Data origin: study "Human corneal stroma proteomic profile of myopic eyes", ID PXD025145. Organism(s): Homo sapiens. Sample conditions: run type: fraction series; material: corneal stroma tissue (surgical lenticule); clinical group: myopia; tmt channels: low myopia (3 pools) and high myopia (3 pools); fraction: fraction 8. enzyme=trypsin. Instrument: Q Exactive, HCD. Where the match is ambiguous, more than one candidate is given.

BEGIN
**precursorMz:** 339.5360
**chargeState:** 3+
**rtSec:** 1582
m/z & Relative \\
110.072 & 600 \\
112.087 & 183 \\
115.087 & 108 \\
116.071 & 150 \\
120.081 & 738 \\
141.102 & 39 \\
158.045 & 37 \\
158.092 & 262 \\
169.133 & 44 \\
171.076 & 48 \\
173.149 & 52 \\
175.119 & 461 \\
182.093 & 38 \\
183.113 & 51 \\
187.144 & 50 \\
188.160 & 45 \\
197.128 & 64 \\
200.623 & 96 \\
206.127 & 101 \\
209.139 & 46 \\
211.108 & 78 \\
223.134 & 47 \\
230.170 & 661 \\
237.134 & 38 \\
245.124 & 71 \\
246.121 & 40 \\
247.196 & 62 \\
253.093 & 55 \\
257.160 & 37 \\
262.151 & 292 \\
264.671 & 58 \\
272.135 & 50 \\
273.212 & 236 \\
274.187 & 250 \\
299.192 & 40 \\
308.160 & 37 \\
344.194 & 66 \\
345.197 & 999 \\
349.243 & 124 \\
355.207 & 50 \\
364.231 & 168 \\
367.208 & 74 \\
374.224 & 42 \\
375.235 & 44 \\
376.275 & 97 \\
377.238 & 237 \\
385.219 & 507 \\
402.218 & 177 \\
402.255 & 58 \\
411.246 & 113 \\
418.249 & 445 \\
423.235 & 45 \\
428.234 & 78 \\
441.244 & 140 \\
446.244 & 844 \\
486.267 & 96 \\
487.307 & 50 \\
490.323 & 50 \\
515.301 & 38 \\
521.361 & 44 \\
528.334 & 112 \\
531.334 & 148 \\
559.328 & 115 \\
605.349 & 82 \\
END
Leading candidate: (+229.16)-DILDGVR (75%) / (+229.16)-DIPISSR (20%)
Another sequence also explains some of the peaks.
Precursor neutral mass: 1015.586 Da
Labelled peaks for the first candidate: 112.087 imm. R-NH3 | 158.092 y1-NH3 | 175.119 y1 | 230.170 whole tag | 257.160 y2-NH3 | 274.187 y2 | 345.197 b1